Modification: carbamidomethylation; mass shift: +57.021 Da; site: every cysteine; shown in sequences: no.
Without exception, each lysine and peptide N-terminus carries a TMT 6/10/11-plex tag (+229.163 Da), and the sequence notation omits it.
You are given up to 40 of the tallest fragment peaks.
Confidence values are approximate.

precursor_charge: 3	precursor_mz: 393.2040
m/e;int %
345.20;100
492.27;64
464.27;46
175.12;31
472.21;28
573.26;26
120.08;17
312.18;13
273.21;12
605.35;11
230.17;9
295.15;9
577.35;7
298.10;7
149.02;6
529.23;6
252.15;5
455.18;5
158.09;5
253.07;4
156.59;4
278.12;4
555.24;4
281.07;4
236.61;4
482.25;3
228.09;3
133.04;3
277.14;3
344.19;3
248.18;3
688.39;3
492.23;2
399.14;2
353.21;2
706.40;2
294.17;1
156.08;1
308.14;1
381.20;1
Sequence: DFLTCHR
Confidence: 0.99
PTMs: only the fixed ones
Precursor error: -0.9 ppm
Organism: Homo sapiens
Observed mass: 1176.590 Da
Order not fixed by the main ion series: none
Assignments:
| m/z | ion |
|---|---|
| 120.08 | F immonium |
| 133.04 | C(cam) immonium |
| 156.59 | y2++ |
| 158.09 | y1-NH3 |
| 175.12 | y1 |
| 228.09 | y3-NH3++ |
| 230.17 | intact tag |
| 236.61 | y3++ |
| 278.12 | y4-H2O++ |
| 294.17 | y2-H2O |
| 295.15 | y2-NH3 |
| 298.10 | int(CH) |
| 312.18 | y2 |
| 345.20 | b1 |
| 399.14 | int(TCH) |
| 455.18 | y3-NH3 |
| 464.27 | a2 |
| 472.21 | y3 |
| 492.27 | b2 |
| 555.24 | y4-H2O |
| 573.26 | y4 |
| 577.35 | a3 |
| 605.35 | b3 |
| 688.39 | b4-H2O |
| 706.40 | b4 |

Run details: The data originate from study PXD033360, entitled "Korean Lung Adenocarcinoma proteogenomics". Sample organism: Homo sapiens. Experimental condition: material: lung tissue; clinical group: never-smoker lung adenocarcinoma without EGFR or ALK alteration; extract: tryptic peptides, high-pH reversed-phase fraction, global proteome; fraction: 24. Enzyme used for proteolysis: trypsin. Run on Q Exactive, fragmented with HCD.